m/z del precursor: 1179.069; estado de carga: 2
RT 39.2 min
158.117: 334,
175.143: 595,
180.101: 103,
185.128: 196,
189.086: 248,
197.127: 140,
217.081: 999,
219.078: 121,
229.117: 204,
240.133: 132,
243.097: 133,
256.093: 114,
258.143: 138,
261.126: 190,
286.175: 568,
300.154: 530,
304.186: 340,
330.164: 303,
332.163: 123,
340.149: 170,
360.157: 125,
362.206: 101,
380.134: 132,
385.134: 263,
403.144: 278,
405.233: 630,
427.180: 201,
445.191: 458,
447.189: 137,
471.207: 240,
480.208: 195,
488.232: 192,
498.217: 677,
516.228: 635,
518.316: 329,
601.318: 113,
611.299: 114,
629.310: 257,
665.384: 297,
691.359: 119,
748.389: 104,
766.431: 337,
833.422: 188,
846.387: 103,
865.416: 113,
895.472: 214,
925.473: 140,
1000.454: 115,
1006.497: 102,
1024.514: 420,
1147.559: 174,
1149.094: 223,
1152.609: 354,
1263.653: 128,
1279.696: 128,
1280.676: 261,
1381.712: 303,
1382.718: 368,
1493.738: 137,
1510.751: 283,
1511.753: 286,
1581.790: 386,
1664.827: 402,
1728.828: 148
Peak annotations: no assignments
Proposed sequence: no reliable match

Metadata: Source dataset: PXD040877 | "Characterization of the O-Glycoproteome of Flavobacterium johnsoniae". Sample source (organism): Flavobacterium johnsoniae UW101. Experimental condition: strain: UW101; material: soluble fraction; extract: SDS-PAGE gel bands, trypsin digest. Peptides were generated by digestion with trypsin. Mass spectrometer used: Orbitrap Fusion Lumos.